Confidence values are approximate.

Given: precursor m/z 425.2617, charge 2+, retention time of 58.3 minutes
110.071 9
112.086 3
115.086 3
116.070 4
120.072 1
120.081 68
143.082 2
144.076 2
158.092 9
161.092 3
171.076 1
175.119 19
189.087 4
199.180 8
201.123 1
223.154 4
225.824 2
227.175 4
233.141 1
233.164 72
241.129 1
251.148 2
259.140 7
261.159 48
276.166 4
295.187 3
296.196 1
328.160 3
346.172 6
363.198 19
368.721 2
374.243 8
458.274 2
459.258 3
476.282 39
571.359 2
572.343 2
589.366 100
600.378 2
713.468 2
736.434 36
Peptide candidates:
1. IFLLSTR - confident, 99%
PTMs: none | Formula: C40H68N10O10 | Calculated mass: 848.5120 Da | Bonds covered: 6 of 6 | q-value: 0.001 | Precursor neutral mass: 848.509 Da | Residues the ladder does not order: none
Interpreted peaks:
112.09 imm. R-NH3
120.08 imm. F
158.09 y1-NH3
161.09 int. ST-CO
171.08 int. ST-H2O
175.12 y1
189.09 int. ST
199.18 int. LL-CO
201.12 int. LS
227.18 int. LL
233.16 a2
259.14 y2-NH3
261.16 b2
276.17 y2
295.19 y5^2
346.17 y3-NH3
363.20 y3
368.72 y6^2
374.24 b3
458.27 y4-H2O
459.26 y4-NH3
476.28 y4
571.36 y5-H2O
572.34 y5-NH3
589.37 y5
736.43 y6

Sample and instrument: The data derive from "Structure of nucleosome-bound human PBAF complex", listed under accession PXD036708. The origin of the sample is Homo sapiens. Sample details: strain: Expi293F; material: purified recombinant PBAF complex bound to acetylated nucleosome; treatment: DSS cross-linking with ADP-BeF3. Proteins were cut into peptides with trypsin. MS instrument: Q Exactive | fragmentation: HCD.